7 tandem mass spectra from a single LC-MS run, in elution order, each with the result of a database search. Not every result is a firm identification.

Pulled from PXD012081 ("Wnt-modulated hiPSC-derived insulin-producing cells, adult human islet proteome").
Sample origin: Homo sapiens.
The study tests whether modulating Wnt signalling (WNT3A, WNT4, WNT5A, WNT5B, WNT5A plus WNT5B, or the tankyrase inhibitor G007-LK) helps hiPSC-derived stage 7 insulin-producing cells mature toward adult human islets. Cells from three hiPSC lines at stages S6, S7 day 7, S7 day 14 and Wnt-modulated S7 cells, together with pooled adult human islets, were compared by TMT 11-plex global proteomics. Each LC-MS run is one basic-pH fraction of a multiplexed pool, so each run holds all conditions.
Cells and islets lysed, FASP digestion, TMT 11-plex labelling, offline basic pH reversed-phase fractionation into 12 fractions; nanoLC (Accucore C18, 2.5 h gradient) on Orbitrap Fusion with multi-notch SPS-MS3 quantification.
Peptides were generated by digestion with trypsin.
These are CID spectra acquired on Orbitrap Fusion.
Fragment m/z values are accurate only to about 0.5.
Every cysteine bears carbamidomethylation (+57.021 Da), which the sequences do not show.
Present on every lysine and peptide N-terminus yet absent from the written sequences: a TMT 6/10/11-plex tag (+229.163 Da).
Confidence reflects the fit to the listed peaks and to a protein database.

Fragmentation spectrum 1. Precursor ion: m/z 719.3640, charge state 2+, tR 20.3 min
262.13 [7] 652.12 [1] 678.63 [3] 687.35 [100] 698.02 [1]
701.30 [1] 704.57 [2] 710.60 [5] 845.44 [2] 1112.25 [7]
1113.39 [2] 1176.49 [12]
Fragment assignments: 262.13 y2, 845.44 b5, 1176.49 b8, 704.57 a4, 710.60 precursor-H2O(2+)
Top hit: NQM[Oxidation]LISEDSR
Confidence in the match: 60%
Lower-ranked matches: none

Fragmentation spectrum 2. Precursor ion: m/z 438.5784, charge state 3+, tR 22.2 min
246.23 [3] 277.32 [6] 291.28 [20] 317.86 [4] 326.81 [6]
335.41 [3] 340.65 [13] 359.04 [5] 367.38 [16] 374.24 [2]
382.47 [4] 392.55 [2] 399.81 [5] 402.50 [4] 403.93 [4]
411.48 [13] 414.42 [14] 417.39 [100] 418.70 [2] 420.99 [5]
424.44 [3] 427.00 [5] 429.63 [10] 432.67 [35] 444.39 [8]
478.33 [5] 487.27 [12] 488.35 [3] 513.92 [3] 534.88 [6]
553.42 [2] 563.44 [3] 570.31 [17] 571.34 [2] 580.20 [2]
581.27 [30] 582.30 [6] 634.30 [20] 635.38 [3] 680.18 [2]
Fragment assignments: 246.23 y2, 487.27 y4, 634.30 y5, 367.38 y6(2+), 581.27 b3, 291.28 b3(2+), 340.65 b4(2+), 414.42 b5(2+), 478.33 b6(2+), 534.88 b7(2+), 570.31 b8(2+), 432.67 precursor-H2O(3+), 488.35 y4 13C, 582.30 b3 13C, 635.38 y5 13C
Top hit: VDHVM[Oxidation]QLAR
Confidence in the match: 99%
Lower-ranked matches: none

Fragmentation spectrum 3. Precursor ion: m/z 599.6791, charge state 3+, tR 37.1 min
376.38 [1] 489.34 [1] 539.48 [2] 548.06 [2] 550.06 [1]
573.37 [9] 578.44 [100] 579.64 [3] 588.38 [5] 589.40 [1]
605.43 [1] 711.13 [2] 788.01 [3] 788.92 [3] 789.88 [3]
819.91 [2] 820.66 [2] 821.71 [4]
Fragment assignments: 588.38 y3, 711.13 y8(2+), 589.40 y3 13C
Top hit: M[Oxidation]ACKEDVLK
Confidence in the match: 90%
Lower-ranked matches: none

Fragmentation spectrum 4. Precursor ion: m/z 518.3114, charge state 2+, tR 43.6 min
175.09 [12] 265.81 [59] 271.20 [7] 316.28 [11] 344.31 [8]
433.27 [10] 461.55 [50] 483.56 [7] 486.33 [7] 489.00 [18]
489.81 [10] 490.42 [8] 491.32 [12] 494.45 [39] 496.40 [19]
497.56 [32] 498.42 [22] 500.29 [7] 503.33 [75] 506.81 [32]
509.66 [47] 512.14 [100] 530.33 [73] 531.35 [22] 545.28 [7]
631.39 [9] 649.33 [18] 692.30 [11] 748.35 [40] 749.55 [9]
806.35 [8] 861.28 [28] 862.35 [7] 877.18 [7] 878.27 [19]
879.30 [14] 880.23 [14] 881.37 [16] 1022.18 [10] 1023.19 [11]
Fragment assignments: 175.09 y1, 545.28 y5, 692.30 y6, 344.31 b1, 491.32 b2, 649.33 b4, 748.35 b5, 271.20 y2-NH3, 530.33 b3-H2O, 631.39 b4-H2O, 316.28 a1, 509.66 precursor-H2O(2+), 531.35 b3-H2O 13C, 749.55 b5 13C
Top hit: NFGTVLR
Confidence in the match: 99%
Lower-ranked matches: none

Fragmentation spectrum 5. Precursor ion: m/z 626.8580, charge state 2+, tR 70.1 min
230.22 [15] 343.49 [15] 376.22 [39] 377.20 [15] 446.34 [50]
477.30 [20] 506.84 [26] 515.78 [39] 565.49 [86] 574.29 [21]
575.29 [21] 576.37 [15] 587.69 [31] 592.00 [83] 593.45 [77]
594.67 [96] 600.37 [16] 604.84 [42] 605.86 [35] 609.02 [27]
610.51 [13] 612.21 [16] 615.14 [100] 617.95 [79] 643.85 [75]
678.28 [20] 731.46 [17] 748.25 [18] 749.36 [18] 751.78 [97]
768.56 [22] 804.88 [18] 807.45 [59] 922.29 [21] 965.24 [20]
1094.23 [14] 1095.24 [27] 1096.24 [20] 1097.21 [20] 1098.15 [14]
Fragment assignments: 446.34 y4, 922.29 y8, 565.49 b3, 678.28 b4, 807.45 b5, 617.95 precursor-H2O(2+)
Top hit: TSFLEGTLR
Confidence in the match: 99%
Lower-ranked matches: none

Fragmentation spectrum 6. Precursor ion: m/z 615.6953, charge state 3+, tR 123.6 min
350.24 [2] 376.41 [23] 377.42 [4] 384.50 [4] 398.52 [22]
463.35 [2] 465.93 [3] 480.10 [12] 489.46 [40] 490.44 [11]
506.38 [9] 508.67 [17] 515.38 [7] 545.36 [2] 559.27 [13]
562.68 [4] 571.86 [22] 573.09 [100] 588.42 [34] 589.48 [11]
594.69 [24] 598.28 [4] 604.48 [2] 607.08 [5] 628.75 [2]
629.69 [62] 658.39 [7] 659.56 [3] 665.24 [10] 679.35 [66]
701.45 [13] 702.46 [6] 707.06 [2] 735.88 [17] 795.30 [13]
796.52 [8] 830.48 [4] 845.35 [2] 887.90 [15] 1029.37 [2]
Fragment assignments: 376.41 y1, 489.46 y2, 588.42 y3, 701.45 y4, 830.48 y5, 594.69 y8(2+), 658.39 b3, 795.30 b4, 398.52 b4(2+), 480.10 b5(2+), 508.67 b6(2+), 573.09 b7(2+), 629.69 b8(2+), 679.35 b9(2+), 735.88 b10(2+), 377.42 y1 13C, 490.44 y2 13C, 589.48 y3 13C, 659.56 b3 13C, 702.46 y4 13C
Top hit: WIEHYGEIVIK
Confidence in the match: 99%
Lower-ranked matches: none

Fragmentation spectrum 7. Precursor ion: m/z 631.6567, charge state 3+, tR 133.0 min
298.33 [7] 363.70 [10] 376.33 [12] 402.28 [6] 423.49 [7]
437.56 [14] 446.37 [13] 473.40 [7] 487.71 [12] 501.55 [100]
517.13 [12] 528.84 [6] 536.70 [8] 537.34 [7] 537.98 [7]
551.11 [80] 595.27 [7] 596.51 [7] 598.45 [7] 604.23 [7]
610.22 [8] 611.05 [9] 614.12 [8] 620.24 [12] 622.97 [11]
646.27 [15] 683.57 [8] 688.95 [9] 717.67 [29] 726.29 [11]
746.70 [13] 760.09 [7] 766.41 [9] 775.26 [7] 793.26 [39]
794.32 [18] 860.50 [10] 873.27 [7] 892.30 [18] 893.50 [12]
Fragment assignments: 402.28 y3, 517.13 y4, 646.27 y5, 793.26 y6, 892.30 y7, 595.27 b3, 726.29 b4, 363.70 b4(2+), 873.27 b5, 501.55 b6(2+), 551.11 b7(2+), 688.95 b9(2+), 746.70 b10(2+), 775.26 y6-H2O, 794.32 y6 13C, 893.50 y7 13C
Top hit: VHEMFQVFEDVQR
Confidence in the match: 99%
Lower-ranked matches: none